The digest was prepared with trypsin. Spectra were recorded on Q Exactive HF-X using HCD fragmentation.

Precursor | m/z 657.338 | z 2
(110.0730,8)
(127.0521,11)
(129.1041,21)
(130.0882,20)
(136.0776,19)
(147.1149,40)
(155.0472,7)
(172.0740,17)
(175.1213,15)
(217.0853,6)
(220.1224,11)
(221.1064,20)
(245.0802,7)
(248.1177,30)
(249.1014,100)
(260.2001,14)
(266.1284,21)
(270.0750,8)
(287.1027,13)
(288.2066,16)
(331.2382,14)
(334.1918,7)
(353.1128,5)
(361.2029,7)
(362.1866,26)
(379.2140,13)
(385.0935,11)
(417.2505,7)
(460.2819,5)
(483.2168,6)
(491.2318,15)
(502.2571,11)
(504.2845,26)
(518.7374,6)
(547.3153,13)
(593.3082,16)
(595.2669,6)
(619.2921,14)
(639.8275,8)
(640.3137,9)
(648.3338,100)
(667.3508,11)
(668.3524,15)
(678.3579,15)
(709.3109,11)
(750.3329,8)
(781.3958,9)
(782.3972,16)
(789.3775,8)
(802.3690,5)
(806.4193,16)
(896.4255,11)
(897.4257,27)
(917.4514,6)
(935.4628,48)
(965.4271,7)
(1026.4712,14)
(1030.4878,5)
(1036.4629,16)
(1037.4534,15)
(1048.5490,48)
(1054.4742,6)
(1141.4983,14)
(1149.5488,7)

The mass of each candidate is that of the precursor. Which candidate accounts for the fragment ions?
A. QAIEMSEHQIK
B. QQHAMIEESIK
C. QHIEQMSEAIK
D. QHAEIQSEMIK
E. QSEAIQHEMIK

C - QHIEQMSEAIK.

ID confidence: 99%
Peak labels: imm. H = 110.0730 | y1-H2O+ = 129.1041 | y1-NH3+ = 130.0882 | y1+ = 147.1149 | int(SE) = 217.0853 | b2-H2O+ = 248.1177 | b2-NH3+ = 249.1014 | y2+ = 260.2001 | b2+ = 266.1284 | y3+ = 331.2382 | b3-H2O+ = 361.2029 | b3-NH3+ = 362.1866 | b3+ = 379.2140 | y4+ = 460.2819 | b8-H2O++ = 483.2168 | b4-NH3+ = 491.2318 | b9-H2O++ = 518.7374 | y5+ = 547.3153 | y10++ = 593.3082 | b5-NH3+ = 619.2921 | precursor-H2O++ = 648.3338 | y6+ = 678.3579 | b6-NH3+ = 750.3329 | y7+ = 806.4193 | y8-H2O+ = 917.4514 | y8+ = 935.4628 | b8-H2O+ = 965.4271 | b9-H2O+ = 1036.4629 | b9-NH3+ = 1037.4534 | y9+ = 1048.5490 | b9+ = 1054.4742 | b10-H2O+ = 1149.5488
Likely interfering peptide: GNDEDNYSELR, 2+, precursor 656.29. Ions: b2+ = 172.0740 | y1+ = 175.1213 | b3+ = 287.1027 | y2+ = 288.2066 | y3+ = 417.2505 | y4+ = 504.2845 | y5+ = 667.3508 | y6+ = 781.3958 | y7+ = 896.4255